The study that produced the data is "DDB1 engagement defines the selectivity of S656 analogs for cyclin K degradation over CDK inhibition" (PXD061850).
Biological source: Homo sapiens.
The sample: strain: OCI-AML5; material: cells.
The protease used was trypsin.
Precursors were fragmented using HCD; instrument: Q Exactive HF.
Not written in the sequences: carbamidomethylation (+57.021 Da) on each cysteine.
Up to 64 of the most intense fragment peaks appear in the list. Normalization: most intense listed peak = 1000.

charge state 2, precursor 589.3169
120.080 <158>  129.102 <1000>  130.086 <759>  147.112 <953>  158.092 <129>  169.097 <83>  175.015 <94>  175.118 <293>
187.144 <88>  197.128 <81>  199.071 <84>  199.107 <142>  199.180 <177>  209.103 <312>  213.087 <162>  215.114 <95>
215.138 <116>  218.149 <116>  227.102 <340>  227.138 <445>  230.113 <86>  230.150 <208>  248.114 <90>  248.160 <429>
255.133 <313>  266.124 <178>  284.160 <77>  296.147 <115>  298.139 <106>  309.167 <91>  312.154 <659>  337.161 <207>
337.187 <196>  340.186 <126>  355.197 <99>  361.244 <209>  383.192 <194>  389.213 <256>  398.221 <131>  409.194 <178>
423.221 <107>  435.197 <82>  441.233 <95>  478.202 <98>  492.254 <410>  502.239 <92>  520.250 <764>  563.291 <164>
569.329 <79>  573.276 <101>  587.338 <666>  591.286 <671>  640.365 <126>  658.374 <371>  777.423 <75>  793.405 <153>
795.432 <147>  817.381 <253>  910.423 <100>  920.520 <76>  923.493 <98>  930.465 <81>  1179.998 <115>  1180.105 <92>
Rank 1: [+26.0157]-LDGAHAPELTK
Estimated probability: 90%
Lower-ranked matches: none in contention
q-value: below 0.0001
Protein's organism: Homo sapiens
Annotation:
120.080 <158>(?)  129.102 <1000>(y1-H2O+)  130.086 <759>(y1-NH3+)  147.112 <953>(y1+)  158.092 <129>(?)  169.097 <83>(AP internal)  175.015 <94>(?)  175.118 <293>(?)
187.144 <88>(LT-CO internal)  197.128 <81>(LT-H2O internal)  199.071 <84>(?)  199.107 <142>(PE-CO internal)  199.180 <177>(?)  209.103 <312>(AH internal)  213.087 <162>(?)  215.114 <95>(?)
215.138 <116>(LT internal)  218.149 <116>(?)  227.102 <340>(PE internal)  227.138 <445>(a2+)  230.113 <86>(?)  230.150 <208>(y2-H2O+)  248.114 <90>(?)  248.160 <429>(y2+)
255.133 <313>(b2+)  266.124 <178>(GAH internal)  284.160 <77>(a3+)  296.147 <115>(b6++)  298.139 <106>(APE internal)  309.167 <91>(?)  312.154 <659>(b3+)  337.161 <207>(GAHA internal)
337.187 <196>(?)  340.186 <126>(PEL internal)  355.197 <99>(a4+)  361.244 <209>(y3+)  383.192 <194>(b4+)  389.213 <256>(y7-H2O++)  398.221 <131>(y7++)  409.194 <178>(b8++)
423.221 <107>(?)  435.197 <82>(HAPE internal)  441.233 <95>(PELT internal)  478.202 <98>(?)  492.254 <410>(a5+)  502.239 <92>(b5-H2O+)  520.250 <764>(b5+)  563.291 <164>(a6+)
569.329 <79>(y5-H2O+)  573.276 <101>(b6-H2O+)  587.338 <666>(y5+)  591.286 <671>(b6+)  640.365 <126>(y6-H2O+)  658.374 <371>(y6+)  777.423 <75>(y7-H2O+)  793.405 <153>(?)
795.432 <147>(y7+)  817.381 <253>(b8+)  910.423 <100>(?)  920.520 <76>(?)  923.493 <98>(y9+)  930.465 <81>(b9+)  1179.998 <115>(?)  1180.105 <92>(?)